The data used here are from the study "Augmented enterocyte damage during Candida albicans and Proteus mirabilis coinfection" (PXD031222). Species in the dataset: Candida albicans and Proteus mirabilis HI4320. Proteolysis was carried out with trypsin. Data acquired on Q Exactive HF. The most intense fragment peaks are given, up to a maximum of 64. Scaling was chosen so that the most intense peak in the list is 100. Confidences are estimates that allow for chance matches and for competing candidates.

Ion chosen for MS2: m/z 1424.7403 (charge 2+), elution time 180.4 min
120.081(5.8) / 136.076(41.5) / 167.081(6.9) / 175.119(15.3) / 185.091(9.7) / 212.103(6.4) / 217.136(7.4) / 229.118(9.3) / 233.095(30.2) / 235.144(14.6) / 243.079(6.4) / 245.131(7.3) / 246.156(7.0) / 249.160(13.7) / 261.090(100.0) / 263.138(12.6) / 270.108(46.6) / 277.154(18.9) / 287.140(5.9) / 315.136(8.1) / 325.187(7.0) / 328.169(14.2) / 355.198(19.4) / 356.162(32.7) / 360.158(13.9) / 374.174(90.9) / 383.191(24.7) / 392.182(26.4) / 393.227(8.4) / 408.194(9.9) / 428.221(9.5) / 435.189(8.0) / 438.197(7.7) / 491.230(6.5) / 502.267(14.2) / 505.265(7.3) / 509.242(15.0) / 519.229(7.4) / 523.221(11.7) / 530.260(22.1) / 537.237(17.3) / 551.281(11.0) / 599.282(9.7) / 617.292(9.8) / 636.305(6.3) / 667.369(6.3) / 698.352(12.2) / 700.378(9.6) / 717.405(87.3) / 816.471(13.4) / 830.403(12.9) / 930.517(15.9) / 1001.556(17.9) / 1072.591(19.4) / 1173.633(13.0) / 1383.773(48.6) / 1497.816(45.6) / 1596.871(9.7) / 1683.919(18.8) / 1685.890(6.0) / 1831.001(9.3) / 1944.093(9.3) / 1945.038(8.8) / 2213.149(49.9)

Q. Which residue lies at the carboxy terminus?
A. The residue is arginine (R).

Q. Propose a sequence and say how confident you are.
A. EMIYVPGDLFSVNPLTAANVPNLFAR (prob. 99%)

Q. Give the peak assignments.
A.
120.081  F immonium
136.076  Y immonium
175.119  y1
212.103  internal-NP
217.136  internal-MI-CO
229.118  internal-DL
233.095  a2
235.144  internal-YV-CO
243.079  b2-H2O
245.131  internal-MI
246.156  y2
249.160  internal-IY-CO
261.090  b2
263.138  internal-YV
270.108  internal-PGD
277.154  internal-IY
325.187  internal-NPL
356.162  b3-H2O
374.174  b3
383.191  internal-PGDL
393.227  y3
408.194  internal-MIY
509.242  a4
519.229  b4-H2O
530.260  internal-PGDLF
537.237  b4
617.292  internal-PGDLFS
636.305  b5
700.378  y6-NH3
717.405  y6
816.471  y7
930.517  y8
1001.556  y9
1072.591  y10
1173.633  y11
1383.773  y13
1497.816  y14
1596.871  y15
1683.919  y16
1831.001  y17

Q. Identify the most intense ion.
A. What appears at m/z 261.090 is b2, namely the first 2 residues (EM), charge 1+.

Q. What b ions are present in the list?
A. b2, b3, b4 and b5.

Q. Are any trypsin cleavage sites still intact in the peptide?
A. The peptide contains none.